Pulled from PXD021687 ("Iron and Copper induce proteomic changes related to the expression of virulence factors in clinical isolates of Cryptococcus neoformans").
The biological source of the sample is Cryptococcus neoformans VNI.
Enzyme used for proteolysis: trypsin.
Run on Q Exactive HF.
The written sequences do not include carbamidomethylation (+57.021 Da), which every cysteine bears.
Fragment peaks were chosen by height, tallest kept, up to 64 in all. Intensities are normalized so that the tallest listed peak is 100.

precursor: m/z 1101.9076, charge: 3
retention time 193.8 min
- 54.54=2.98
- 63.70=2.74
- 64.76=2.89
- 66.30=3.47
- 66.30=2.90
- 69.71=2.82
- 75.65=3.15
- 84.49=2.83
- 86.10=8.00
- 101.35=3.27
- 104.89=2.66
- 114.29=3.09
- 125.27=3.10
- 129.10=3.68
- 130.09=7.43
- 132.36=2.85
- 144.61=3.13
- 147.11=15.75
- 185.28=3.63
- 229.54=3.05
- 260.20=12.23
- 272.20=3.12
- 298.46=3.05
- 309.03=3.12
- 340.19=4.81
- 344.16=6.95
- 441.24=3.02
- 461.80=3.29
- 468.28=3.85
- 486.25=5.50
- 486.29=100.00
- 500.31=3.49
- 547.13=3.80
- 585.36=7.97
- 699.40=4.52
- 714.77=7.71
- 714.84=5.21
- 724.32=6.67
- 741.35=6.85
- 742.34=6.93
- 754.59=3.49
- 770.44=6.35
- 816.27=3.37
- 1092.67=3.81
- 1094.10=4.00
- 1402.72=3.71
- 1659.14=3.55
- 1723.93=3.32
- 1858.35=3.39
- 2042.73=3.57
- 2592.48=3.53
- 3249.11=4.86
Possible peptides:
1) TVLATVPGLKHGETQGPKNELGVPIMTDESGK [55%]
2) other [45%]
Labelled peaks:
486.29  b(5)
147.11  y(1)
86.10  imm. L/I
585.36  b(6)
130.09  y(1)-NH3
468.28  b(5)-H2O
129.10  y(1)-H2O